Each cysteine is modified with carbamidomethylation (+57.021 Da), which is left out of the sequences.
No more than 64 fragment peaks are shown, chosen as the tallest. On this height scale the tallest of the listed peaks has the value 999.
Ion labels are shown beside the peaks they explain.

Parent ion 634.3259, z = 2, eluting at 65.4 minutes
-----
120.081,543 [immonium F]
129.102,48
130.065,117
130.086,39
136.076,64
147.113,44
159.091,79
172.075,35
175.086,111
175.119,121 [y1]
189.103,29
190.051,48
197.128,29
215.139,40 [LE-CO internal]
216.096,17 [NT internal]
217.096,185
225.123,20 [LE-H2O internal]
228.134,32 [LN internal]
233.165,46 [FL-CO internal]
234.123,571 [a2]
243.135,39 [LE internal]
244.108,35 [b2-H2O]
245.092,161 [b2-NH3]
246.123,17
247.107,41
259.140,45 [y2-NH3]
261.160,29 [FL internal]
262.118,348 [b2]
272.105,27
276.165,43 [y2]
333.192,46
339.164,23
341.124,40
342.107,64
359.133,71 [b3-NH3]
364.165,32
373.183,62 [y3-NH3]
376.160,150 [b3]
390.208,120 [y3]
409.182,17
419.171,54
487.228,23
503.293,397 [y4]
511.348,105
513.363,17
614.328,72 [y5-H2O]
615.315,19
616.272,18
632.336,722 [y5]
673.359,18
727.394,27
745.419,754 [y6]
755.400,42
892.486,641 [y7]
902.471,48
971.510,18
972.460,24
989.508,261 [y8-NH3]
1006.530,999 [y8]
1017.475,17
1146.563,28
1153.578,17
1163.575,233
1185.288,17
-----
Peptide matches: {"NFNFLELNTR": "very high"}
Mods: none
Calculated monoisotopic mass: 1266.6357 Da
Mass error: +1.2 ppm
Intensity explained: 77%
Bonds covered: 8 of 9
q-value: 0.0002
Protein match: Apolipophorins (LOC408961, A0A7M7SQ18)
Residues: 654-663
Organism: Apis mellifera
Measured neutral mass: 1266.637 Da

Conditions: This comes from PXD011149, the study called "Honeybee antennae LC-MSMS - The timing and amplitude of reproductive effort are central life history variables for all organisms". Species sampled: Apis mellifera. Protease for the digest: trypsin. The spectra were recorded on Q Exactive.